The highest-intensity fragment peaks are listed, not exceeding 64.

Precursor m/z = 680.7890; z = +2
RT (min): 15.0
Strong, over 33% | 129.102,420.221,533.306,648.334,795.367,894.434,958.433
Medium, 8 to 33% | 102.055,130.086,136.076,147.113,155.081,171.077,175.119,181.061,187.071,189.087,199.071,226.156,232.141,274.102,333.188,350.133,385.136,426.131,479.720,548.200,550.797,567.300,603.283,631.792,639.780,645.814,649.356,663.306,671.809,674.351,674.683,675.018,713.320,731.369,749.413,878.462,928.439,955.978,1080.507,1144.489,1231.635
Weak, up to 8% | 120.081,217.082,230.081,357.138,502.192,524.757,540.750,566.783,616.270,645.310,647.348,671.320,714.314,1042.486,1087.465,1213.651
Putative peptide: ESGEYM(ox)DLSTGR 0.99
Mods: oxidation on M6
Elemental formula: C54H85N15O24S
Monoisotopic mass: 1359.5613 Da
Error: +1.6 ppm
Cleavages seen: 11 of 11
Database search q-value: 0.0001
Taxon: Methanococcus maripaludis
Neutral mass: 1359.563 Da
Residues the ladder does not order: none
Fragment annotation: {"y(1)": 175.12, "y(2)": 232.14, "y(3)": 333.19, "y(4)": 420.22, "y(5)": 533.31, "y(6)": 648.33, "y(7)": 795.37, "y(8)": 958.43, "y(8)^2": 479.72, "y(9)": 1087.47, "y(10)": 1144.49, "y(11)^2": 616.27, "b(2)": 217.08, "b(3)": 274.10, "y(7)-64": 731.37, "y(8)-64": 894.43, "b(2)-18": 199.07, "b(4)-18": 385.14, "b(5)-18": 548.20, "a(1)": 102.06, "a(2)": 189.09, "internal GE": 187.07, "internal GEY": 350.13, "internal YM(ox)D": 426.13, "immonium Y": 136.08}

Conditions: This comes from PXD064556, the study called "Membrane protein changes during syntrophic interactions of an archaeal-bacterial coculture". Species listed for the study: Nitratidesulfovibrio vulgaris str. Hildenborough and Methanococcus maripaludis S2. Experimental condition: treatment: monoculture; material: whole cells; medium: CCMA medium, anaerobic, 37 °C; time: stationary phase. Protease: trypsin. For these measurements the instrument was Orbitrap Exploris 480 and fragmentation was done by HCD.